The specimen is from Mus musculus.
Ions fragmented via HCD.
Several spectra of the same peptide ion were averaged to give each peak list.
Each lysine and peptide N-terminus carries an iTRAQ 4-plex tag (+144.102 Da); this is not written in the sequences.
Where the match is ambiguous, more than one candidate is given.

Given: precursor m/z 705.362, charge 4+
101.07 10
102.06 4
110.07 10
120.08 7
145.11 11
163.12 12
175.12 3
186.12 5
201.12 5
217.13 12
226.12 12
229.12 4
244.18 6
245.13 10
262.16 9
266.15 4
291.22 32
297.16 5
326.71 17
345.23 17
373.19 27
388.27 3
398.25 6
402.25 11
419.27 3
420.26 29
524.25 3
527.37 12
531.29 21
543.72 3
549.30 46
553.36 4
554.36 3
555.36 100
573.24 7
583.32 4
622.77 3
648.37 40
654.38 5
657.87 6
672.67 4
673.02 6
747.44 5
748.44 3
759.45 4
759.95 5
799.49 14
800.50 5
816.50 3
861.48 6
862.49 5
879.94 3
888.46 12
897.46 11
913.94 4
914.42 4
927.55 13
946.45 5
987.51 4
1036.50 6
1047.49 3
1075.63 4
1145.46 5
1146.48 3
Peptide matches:
* VTPLPFQPQASS(+79.97)HETLNVVEEK [45%]
* VTPLPFQPQAS(+79.97)SHETLNVVEEK [45%]
* VTPLPFQPQASSHET(+79.97)LNVVEEK [5%]
These differ only in where the modification sits.
From protein: Band 4.1-like protein 2 (Epb41l2, O70318)
Protein's organism: Mus musculus
Peak labels for the first candidate: y1 = 291.22, y2 = 420.26, y3 = 549.30, y4 = 648.37, y5 = 747.44, y6 = 861.48, y15²⁺ = 946.45, b1 = 244.18, b2 = 345.23, b4 = 555.36, b6 = 799.49, b7 = 927.55, b17²⁺ = 1036.50, y2-H2O = 402.25, y3-H2O = 531.29, y3-H2O²⁺ = 266.15, y15-H3PO4²⁺ = 897.46, b15-H2O²⁺ = 913.94, b15-NH3²⁺ = 914.42, b17-H3PO4²⁺ = 987.51, a4 = 527.37, internal VE-CO = 201.12, internal PF-CO = 217.13, internal QP = 226.12, internal VE = 229.12, internal PF = 245.13, internal PQA = 297.16, internal PFQ = 373.19, internal PLPFQ = 583.32, imm Q = 101.07, imm E = 102.06, imm H = 110.07, imm F = 120.08, tag ion = 145.11, y5 M+1 = 748.44, b6 M+1 = 800.50, y6 M+1 = 862.49